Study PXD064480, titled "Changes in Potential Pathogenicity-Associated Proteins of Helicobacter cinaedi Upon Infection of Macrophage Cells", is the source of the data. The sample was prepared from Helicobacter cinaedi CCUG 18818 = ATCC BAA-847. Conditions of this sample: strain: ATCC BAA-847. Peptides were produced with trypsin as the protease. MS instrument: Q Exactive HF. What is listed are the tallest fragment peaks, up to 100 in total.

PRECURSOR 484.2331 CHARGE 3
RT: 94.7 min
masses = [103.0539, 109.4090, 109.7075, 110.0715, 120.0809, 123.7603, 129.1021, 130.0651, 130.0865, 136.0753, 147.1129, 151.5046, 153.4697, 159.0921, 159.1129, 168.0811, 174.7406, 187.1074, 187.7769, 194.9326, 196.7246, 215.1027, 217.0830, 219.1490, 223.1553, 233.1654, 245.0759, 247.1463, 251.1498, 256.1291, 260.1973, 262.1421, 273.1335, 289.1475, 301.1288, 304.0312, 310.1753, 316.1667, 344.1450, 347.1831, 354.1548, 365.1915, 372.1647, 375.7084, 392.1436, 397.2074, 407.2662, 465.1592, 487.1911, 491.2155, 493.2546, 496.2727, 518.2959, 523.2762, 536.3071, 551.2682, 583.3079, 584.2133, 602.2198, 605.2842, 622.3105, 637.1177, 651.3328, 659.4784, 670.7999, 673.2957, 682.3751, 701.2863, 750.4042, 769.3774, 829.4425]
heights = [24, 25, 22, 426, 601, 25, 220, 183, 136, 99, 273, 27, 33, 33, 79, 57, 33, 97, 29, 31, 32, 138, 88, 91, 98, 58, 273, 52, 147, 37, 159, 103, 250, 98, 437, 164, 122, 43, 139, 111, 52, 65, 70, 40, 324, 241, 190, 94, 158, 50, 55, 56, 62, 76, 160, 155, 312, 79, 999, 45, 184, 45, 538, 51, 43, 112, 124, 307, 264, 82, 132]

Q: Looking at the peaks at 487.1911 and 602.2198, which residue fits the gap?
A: They sit 115.0287 apart, and that matches aspartate (D) (residue mass 115.0269).

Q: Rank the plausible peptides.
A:
* HYADDVVDEFIK (0.99)

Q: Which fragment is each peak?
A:
y1: 147.1129
y2: 260.1973
y3: 407.2662
y4: 536.3071
y5: 651.3328
y6: 750.4042
y6^2+: 375.7084
b2: 301.1288
b3: 372.1647
b4: 487.1911
b5: 602.2198
b6: 701.2863
y1-H2O: 129.1021
y1-NH3: 130.0865
y4-H2O: 518.2959
b3-H2O: 354.1548
b5-H2O: 584.2133
a2: 273.1335
a6: 673.2957
internal-DV-CO: 187.1074
internal-DV: 215.1027
internal-DE-CO: 217.0830
internal-DE: 245.0759
internal-VDE: 344.1450
internal-DEF: 392.1436
internal-YADD: 465.1592
internal-VDEF: 491.2155
immonium H: 110.0715
immonium F: 120.0809
immonium Y: 136.0753
Apparently also in the isolation window: HINWAFVSVSYK (3+), giving b2 251.1498, y2 310.1753, b3 365.1915, y3 397.2074, y4 496.2727, b4 551.2682, y5 583.3079, b5 622.3105, y6 682.3751, b6 769.3774, y7 829.4425